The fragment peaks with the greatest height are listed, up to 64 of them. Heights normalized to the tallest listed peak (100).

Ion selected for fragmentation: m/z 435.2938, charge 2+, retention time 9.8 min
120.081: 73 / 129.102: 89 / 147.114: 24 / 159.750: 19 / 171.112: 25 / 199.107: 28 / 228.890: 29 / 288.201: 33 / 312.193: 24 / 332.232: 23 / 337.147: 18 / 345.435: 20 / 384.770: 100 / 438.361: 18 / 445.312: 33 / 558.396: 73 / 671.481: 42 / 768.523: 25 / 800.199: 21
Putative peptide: TPLIIGKK
Estimated confidence: almost certain
Competing matches: nothing close
Molecular formula: C41H76N10O10
Calculated monoisotopic mass: 868.5746 Da
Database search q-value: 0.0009
Species: Eubacterium maltosivorans
Matched peaks:
120.081: 73 (?) / 129.102: 89 (y1-H2O+) / 147.114: 24 (y1+) / 159.750: 19 (?) / 171.112: 25 (a2+) / 199.107: 28 (b2+) / 228.890: 29 (?) / 288.201: 33 (?) / 312.193: 24 (b3+) / 332.232: 23 (y3+) / 337.147: 18 (?) / 345.435: 20 (?) / 384.770: 100 (y7++) / 438.361: 18 (?) / 445.312: 33 (y4+) / 558.396: 73 (y5+) / 671.481: 42 (y6+) / 768.523: 25 (y7+) / 800.199: 21 (?)

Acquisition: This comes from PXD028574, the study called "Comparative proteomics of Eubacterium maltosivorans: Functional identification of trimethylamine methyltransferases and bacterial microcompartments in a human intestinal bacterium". Source species: Eubacterium maltosivorans. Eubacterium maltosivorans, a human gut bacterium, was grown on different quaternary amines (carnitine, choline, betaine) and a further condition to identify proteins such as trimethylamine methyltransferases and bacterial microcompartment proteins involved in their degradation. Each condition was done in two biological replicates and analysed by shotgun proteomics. Cell pellets were sonicated, reduced (DTT), denatured (urea), alkylated (acrylamide), cleaned up by PAC on speedbeads, trypsin-digested overnight; peptides analysed by nanoLC-MS/MS on an Orbitrap Exploris 480. The sample: material: cells; medium: basal medium with 2.5 g/L peptone and 2.5 g/L yeast extract; treatment: carnitine; dose: 20 mM; time: late exponential phase. Proteins were cut into peptides with trypsin. The instrument in this experiment was Orbitrap Exploris 480; ions were fragmented by HCD.